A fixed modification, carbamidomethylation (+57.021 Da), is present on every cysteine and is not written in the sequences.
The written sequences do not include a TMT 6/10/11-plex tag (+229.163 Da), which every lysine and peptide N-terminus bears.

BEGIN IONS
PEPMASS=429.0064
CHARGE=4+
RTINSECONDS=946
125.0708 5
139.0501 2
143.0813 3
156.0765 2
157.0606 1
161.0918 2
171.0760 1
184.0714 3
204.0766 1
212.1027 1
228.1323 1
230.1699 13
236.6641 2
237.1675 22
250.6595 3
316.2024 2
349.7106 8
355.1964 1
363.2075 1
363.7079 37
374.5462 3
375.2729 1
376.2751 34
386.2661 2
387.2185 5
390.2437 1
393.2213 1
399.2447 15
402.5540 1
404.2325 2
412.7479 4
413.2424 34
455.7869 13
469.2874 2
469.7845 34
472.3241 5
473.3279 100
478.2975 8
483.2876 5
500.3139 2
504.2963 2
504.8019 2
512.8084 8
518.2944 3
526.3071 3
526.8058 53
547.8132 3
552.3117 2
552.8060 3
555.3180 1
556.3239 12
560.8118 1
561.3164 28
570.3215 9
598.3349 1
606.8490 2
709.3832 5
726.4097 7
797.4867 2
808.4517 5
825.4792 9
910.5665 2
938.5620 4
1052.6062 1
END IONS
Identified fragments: 473.33 = y(2); 526.81 = b(7)^2+; 363.71 = b(4)^2+; 413.24 = b(5)^2+; 376.28 = y(1); 469.78 = b(6)^2+; 561.32 = b(8)-18^2+; 237.17 = y(2)^2+; 230.17 = intact tag; 570.32 = b(8)^2+; 825.48 = b(5); 726.41 = b(4); 483.29 = b(2)-17; 709.38 = b(4)-17; 472.32 = a(2); 808.45 = b(5)-17; 938.56 = b(6); 518.29 = b(7)-17^2+; 250.66 = b(2)^2+; 500.31 = b(2); 797.49 = a(5); 910.57 = a(6); 404.23 = b(5)-18^2+; 212.10 = int(NP); 1052.61 = b(7); 355.20 = b(4)-17^2+; 228.13 = int(LN)
Sequence: RNPEVLNSTPK, 0.99
Modifications: only the fixed ones | Precursor error: -1.3 ppm | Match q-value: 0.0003 | Order not shown by the fragments: R1-N2, P3-E4

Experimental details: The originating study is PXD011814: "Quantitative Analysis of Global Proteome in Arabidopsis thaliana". Organism(s): Arabidopsis thaliana. Conditions of this sample: material: seedling. Proteins were proteolysed with trypsin. For these measurements the instrument was Q Exactive and fragmentation was done by HCD.